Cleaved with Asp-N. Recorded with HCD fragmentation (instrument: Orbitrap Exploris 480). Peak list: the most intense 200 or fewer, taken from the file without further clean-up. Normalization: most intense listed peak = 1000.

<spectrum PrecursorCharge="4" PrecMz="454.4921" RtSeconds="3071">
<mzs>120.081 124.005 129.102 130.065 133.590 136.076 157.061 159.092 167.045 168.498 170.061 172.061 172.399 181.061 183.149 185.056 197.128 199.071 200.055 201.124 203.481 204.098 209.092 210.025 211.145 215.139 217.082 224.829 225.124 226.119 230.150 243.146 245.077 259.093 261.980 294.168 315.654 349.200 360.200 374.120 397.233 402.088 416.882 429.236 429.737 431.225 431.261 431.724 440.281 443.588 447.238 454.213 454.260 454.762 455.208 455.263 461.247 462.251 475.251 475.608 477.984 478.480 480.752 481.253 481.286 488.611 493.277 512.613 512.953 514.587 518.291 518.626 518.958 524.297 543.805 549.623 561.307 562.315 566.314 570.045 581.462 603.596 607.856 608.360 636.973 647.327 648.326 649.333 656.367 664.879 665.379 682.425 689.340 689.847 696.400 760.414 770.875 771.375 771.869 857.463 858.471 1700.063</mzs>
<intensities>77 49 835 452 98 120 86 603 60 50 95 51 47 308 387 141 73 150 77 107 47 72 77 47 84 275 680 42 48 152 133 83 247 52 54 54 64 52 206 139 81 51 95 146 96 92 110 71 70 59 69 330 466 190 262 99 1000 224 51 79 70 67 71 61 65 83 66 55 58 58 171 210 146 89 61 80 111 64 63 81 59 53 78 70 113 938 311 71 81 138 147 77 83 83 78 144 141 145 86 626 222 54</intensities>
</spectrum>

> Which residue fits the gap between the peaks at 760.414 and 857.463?
Gap of 97.049 observed, consistent with residue mass 97.053 for proline (P).

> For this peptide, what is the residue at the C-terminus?
A, alanine.

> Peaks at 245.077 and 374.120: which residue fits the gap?
Gap: 129.043 | Match: glutamate (E) | Residue mass: 129.043

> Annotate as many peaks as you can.
y4 461.247, y5 647.327, a2 217.082, y7 857.463, immonium W 159.092, internal PI-CO 183.149, y5 iso1 648.326, b2 245.077, y4 iso1 462.251, y7 iso1 858.471, y3 360.200, y11^2 iso1 665.379, y7^2 429.236, y6 760.414, b3 374.120, y11^2 664.879, internal KT 230.150, y7^2 iso1 429.737, y13^3 524.297, internal PI 211.145, internal NK 243.146, y11-NH3^2 656.367, y10^2 607.856, y2 204.098, y5 iso2 649.333, y10^2 iso1 608.360, y8^2 493.277, y12^3 481.286, y5-NH3^2 315.654, y9^2 543.805, y11^3 443.588, internal EE 259.093

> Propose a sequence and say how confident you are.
{"DEELNKTKPIWTRNA": "near certain"}

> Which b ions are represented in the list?
b2 and b3.

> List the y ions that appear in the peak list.
y2, y3, y4, y5, y6, y7, y8, y9, y10, y11, y12 and y13.

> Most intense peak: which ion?
Assignment for m/z 461.247: y4, i.e. the last 4 residues (TRNA), charge 1+.

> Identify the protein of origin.
Heat shock protein 83 (LOC113496266, A0A7E5VSK5), residues 278 to 292.